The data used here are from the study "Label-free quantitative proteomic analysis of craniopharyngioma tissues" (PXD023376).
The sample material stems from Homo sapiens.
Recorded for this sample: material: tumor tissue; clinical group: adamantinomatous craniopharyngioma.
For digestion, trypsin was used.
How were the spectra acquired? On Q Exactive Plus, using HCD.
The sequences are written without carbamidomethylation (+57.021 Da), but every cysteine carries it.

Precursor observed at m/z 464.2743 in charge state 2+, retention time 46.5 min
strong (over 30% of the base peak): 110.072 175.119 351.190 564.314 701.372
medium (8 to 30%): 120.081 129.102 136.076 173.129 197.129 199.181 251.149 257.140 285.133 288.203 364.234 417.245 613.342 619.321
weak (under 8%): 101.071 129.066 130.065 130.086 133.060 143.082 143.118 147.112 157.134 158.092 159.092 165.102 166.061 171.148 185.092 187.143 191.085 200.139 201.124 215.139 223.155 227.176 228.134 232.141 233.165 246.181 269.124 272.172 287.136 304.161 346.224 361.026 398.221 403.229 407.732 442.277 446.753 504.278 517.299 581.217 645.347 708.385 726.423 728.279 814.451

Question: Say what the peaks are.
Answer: 110.072 (H immonium), 120.081 (F immonium), 158.092 (y1-NH3), 175.119 (y1), 199.181 (a2), 223.155 (int. IH-CO), 227.176 (b2), 251.149 (int. IH), 257.140 (int. HF-CO), 285.133 (int. HF), 287.136 (y2-NH3), 304.161 (y2), 346.224 (b3-H2O), 351.190 (y5++), 364.234 (b3), 398.221 (int. IHF), 407.732 (y6++), 417.245 (y3), 564.314 (y4), 701.372 (y5), 814.451 (y6)

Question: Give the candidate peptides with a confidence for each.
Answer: LIHFLER (confident)

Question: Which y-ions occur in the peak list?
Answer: y1, y2, y3, y4, y5 and y6.

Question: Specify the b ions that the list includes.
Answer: b2 and b3.

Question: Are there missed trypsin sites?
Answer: No.

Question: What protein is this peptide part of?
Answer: Sulfotransferase 1E1 (SULT1E1, P49888), residues 206 to 212.